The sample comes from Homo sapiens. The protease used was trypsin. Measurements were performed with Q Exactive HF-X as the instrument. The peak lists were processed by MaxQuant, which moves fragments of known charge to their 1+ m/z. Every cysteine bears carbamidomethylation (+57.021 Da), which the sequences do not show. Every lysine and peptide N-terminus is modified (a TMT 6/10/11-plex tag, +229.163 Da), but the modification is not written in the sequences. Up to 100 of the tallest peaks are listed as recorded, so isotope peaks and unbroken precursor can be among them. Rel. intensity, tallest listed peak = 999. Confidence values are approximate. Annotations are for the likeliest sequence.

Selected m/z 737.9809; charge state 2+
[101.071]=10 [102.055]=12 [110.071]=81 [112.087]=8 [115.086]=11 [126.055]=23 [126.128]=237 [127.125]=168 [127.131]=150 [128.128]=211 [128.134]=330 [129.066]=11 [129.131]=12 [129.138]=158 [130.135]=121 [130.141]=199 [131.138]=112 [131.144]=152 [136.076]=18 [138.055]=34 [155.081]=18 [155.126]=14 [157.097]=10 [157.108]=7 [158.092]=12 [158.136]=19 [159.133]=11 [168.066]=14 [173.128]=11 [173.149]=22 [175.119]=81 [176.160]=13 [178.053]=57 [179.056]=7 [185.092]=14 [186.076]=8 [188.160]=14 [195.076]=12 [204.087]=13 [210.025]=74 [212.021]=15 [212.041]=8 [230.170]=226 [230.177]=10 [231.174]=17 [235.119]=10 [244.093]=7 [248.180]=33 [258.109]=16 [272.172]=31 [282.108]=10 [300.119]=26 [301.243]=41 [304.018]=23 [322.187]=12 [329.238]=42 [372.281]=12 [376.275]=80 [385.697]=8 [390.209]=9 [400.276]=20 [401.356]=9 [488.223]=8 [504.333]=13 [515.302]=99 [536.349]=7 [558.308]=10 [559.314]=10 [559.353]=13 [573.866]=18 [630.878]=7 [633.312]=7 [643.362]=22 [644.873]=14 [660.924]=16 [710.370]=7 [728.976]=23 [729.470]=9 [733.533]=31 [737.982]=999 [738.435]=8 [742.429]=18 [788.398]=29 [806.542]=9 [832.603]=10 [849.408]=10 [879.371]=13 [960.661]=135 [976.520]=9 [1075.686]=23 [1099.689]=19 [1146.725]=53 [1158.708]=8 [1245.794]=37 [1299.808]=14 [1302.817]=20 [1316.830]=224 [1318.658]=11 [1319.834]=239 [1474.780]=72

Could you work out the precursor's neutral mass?
First m/z − 1.00728, then × 2: 1473.947 Da.

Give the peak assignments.
376.275 (y1 +K), 733.533 (y2 +K), 832.603 (y3 +V), 960.661 (y4 +Q), 1075.686 (y5 +D), 1146.725 (y6 +A), 573.866 (y6++), 329.238 (b1 +V), 400.276 (b2 +A), 515.302 (b3 +D), 643.362 (b4 +Q), 742.429 (b5 +V), 1099.689 (b6 +K), 301.243 (a1), 372.281 (a2), 728.976 (precursor-H2O++), 737.982 (precursor++), 101.071 (Q immonium), 230.170 (whole tag), 126.128 (reporter ion), 127.125 (reporter ion), 127.131 (reporter ion), 128.128 (reporter ion), 128.134 (reporter ion), 129.131 (reporter ion), 129.138 (reporter ion), 130.135 (reporter ion), 130.141 (reporter ion), 131.138 (reporter ion), 131.144 (reporter ion), 231.174 (whole tag 13C)

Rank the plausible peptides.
{"VADQVKK": "firm, 99%"}

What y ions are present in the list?
y1, y2, y3, y4, y5 and y6.

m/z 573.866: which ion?
m/z 573.866 is due to y6++, that is, the last 6 residues (ADQVKK), charge 2+.

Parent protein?
Epidermal retinol dehydrogenase 2 (SDR16C5, Q8N3Y7), residues 108 to 114.